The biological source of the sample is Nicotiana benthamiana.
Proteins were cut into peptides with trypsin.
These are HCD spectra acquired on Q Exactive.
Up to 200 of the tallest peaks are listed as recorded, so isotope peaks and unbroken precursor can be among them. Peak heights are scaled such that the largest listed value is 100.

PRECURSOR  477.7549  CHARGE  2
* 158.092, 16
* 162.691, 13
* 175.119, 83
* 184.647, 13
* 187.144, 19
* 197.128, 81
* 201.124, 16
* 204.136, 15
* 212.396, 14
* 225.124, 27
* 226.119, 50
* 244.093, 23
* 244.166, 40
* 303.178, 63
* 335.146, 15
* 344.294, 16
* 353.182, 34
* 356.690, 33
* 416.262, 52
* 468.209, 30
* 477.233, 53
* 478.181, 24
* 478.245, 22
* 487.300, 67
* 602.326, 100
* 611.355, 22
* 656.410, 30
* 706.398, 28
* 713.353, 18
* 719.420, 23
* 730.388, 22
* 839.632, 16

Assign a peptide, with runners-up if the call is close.
(pyro)-QIQDALQR
Chance of being right: 99%

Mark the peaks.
[(158.092, "y1-NH3"), (175.119, "y1"), (197.128, "a2"), (225.124, "b2"), (244.093, "int(QD)"), (303.178, "y2"), (353.182, "b3"), (356.690, "y6-H2O++"), (416.262, "y3"), (468.209, "b4"), (487.300, "y4"), (602.326, "y5"), (713.353, "y6-NH3"), (730.388, "y6")]

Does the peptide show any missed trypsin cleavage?
Missed sites: 0.